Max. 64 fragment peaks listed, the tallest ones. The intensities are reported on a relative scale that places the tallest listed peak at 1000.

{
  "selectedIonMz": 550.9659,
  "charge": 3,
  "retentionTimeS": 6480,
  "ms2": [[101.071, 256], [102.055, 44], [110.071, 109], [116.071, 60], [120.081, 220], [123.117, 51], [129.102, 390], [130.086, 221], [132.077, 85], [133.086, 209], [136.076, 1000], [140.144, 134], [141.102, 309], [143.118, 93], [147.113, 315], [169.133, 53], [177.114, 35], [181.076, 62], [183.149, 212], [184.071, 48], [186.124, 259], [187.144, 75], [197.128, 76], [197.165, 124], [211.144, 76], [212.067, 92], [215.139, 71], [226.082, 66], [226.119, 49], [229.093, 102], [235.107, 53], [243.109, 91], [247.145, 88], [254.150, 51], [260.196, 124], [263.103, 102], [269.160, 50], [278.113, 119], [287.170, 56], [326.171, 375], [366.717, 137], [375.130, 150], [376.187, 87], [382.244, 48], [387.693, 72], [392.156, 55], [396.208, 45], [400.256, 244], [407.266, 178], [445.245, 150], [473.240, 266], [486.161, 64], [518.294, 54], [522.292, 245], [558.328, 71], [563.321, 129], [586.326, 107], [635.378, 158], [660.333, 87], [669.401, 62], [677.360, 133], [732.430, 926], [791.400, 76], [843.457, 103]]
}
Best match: [+57.0215]-KTLYNNQPIDFLK
Probability correct: 0.85
Modifications: carbamidomethylation on the N-terminus; Elemental formula: C76H119N19O22; Monoisotopic mass: 1649.8777 Da; Precursor error: -1.1 ppm; Share of listed intensity explained: 77%; Bonds covered: 12 of 12; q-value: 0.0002; Protein match: Bleomycin hydrolase (BLMH, Q13867); Position in protein: 297-309
What each peak is: immonium Q at 101.071, immonium F at 120.081, y1-H2O at 129.102, y1-NH3 at 130.086, immonium Y at 136.076, y1 at 147.113, int. PI-CO at 183.149, b1 at 186.124, int. TL-CO at 187.144, int. TL-H2O at 197.128, int. PI at 211.144, int. TL at 215.139, int. QP at 226.119, int. NN at 229.093, int. DF-CO at 235.107, int. NQ at 243.109, y2 at 260.196, int. DF at 263.103, b2-H2O at 269.160, int. YN at 278.113, b2 at 287.170, int. PID at 326.171, y6++ at 366.717, int. IDF at 376.187, b3-H2O at 382.244, b6-NH3++ at 387.693, int. YNN at 392.156, b6++ at 396.208, b3 at 400.256, y3 at 407.266, int. PIDF at 473.240, y4 at 522.292, b4 at 563.321, int. PIDFL at 586.326, y5 at 635.378, b5-NH3 at 660.333, b5 at 677.360, y6 at 732.430, b6 at 791.400, y7-NH3 at 843.457

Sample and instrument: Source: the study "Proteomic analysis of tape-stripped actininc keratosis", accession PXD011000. The sample derives from Homo sapiens. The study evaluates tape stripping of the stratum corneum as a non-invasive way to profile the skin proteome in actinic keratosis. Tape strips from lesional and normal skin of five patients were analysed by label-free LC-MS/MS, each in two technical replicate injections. Sample conditions: material: skin stratum corneum (tape strip); clinical group: normal skin. Protease used: trypsin. Acquisition: HCD on Q Exactive.